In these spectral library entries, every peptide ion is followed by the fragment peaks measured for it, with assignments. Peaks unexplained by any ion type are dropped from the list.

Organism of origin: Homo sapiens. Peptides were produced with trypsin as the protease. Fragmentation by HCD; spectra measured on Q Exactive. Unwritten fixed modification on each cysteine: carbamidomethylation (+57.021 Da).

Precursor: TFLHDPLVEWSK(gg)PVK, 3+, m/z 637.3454
102.056 288 imm E
110.072 999 imm H
120.081 857 imm F
129.103 351 y(1)-18
130.087 262 y(1)-17
147.113 438 y(1)
159.092 801 imm W
221.129 243 a(2)
249.124 123 b(2)
343.235 677 y(3)
366.178 251 internal-LHD
585.376 164 y(4)
614.296 395 b(5)
672.406 355 y(5)
824.433 313 b(7)
858.487 298 y(6)
923.498 125 b(8)
987.527 184 y(7)
Conf.: 99%